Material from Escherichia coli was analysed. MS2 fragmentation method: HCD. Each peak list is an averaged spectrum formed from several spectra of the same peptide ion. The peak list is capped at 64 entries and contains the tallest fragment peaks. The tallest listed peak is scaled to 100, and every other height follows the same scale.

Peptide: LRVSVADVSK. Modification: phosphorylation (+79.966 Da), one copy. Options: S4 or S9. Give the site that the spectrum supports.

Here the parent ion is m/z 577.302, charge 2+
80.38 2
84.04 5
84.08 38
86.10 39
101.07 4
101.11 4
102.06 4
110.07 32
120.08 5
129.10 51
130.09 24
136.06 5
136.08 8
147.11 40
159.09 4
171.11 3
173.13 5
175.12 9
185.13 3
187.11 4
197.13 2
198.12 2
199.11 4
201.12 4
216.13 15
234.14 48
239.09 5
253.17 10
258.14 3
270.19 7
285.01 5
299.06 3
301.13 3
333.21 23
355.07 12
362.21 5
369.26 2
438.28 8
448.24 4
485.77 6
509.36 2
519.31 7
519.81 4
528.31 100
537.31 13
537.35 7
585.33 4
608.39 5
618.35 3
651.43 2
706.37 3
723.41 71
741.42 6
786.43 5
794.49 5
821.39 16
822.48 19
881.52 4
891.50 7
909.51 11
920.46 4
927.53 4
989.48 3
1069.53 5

LRVS[Phospho]VADVSK, modified at S4. With the modification on S4 there is a fit to y2 at 234.14, y3 at 333.21 and b7 at 821.39; with it on S9 there is not.

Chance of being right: 0.99
Fragment assignments:
84.08 imm K-NH3
86.10 imm L/I
101.11 imm K
129.10 y1-H2O
130.09 y1-NH3
147.11 y1
171.11 int VA
187.11 int VS
216.13 y2-H2O
234.14 y2
253.17 b2-NH3
270.19 b2
333.21 y3
362.21 b7-H3PO4++
369.26 b3
438.28 b4-H3PO4
448.24 y4
528.31 p-H3PO4++
537.35 b5-H3PO4
608.39 b6-H3PO4
618.35 y6
706.37 b6
723.41 b7-H3PO4
786.43 y8-H3PO4
821.39 b7
822.48 b8-H3PO4
909.51 b9-H3PO4
920.46 b8
989.48 b9-H2O